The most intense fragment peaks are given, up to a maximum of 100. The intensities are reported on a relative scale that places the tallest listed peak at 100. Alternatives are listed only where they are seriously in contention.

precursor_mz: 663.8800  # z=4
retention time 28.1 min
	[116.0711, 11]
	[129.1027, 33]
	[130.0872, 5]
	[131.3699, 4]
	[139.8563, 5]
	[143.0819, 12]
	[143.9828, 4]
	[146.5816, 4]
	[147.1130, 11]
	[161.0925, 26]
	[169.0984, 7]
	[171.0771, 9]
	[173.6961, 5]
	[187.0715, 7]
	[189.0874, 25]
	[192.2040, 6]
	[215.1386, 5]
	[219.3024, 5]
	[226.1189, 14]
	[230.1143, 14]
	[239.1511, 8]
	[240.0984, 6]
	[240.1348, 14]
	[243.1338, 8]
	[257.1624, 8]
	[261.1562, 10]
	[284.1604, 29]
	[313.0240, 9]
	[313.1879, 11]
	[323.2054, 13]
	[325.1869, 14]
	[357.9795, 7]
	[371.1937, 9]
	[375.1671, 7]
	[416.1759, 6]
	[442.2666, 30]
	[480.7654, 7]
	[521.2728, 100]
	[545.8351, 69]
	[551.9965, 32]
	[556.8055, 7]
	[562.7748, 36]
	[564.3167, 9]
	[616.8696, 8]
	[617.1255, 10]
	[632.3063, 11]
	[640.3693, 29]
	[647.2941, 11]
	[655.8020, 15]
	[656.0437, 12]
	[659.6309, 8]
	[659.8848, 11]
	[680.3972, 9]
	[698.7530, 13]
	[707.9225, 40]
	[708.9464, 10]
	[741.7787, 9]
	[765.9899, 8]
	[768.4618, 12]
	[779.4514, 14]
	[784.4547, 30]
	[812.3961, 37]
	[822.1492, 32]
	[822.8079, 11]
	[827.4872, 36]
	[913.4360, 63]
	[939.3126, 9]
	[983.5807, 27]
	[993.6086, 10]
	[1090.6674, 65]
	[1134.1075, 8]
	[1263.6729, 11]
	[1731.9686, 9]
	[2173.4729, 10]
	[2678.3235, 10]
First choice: STLEQKPSKPAAPQVPPKKPTPPTK (confidence 90%)
Bonds covered: 12 of 24 | Taxon: Homo sapiens | Precursor neutral mass: 2651.491 Da
Interpreted peaks: 147.1130 = y1+; 442.2666 = y4+; 640.3693 = y6+; 768.4618 = y7+; 993.6086 = y9+; 1090.6674 = y10+; 545.8351 = y10++; 707.9225 = y13++; 827.4872 = y16++; 551.9965 = y16+++; 983.5807 = y19++; 698.7530 = y20+++; 784.4547 = y22+++; 822.1492 = y23+++; 189.0874 = b2+; 129.1027 = y1-H2O+; 130.0872 = y1-NH3+; 116.0711 = y2-NH3++; 171.0771 = b2-H2O+; 284.1604 = b3-H2O+; 161.0925 = a2+; 659.6309 = prec-NH3++++; 143.0819 = int AA; 169.0984 = int PA; 215.1386 = int TL; 226.1189 = int PQ; 240.1348 = int PAA; 243.1338 = int LE; 257.1624 = int QK; 313.1879 = int KPS; 323.2054 = int PPK; 325.1869 = int PQV; 371.1937 = int LEQ; 564.3167 = int PAAPQV; 659.8848 = prec-NH3++++ iso1

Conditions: This one is from Homo sapiens. Proteins were subjected to digestion with trypsin. Fragmentation | HCD.